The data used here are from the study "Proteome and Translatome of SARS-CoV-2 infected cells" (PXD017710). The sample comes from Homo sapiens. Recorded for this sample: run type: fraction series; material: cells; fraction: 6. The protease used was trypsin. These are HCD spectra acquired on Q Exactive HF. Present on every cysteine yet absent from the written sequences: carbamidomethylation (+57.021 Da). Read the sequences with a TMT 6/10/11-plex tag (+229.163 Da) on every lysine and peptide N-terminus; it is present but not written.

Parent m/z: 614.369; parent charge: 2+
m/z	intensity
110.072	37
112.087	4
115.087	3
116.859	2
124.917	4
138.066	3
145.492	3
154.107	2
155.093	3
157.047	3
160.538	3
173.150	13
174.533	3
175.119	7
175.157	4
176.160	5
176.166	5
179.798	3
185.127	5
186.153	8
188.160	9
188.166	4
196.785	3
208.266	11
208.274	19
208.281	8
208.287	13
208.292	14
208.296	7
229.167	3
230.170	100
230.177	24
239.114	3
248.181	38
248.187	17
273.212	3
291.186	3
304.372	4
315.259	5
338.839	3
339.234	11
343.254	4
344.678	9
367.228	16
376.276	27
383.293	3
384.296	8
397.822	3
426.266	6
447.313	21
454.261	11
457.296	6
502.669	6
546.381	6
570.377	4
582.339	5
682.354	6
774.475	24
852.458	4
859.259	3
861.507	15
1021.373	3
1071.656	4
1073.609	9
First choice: HSPMVAK (95%)
Modifications: only the fixed ones
Formula: C49[13C]8H96N12[15N]2O13S
Source protein: Ribonucleoside-diphosphate reductase large subunit (RRM1, P23921)
Taxon: Homo sapiens
Precursor neutral mass: 1226.723 Da
Residues the ladder does not order: P3-M4
Peak labels: intact tag at 230.17, imm H at 110.07, y1 at 376.28, y5 at 774.48, y2 at 447.31, b1 at 367.23, y6 at 861.51, a1 at 339.23, b2 at 454.26, y3 at 546.38, a2 at 426.27, b4 at 682.35, b6 at 852.46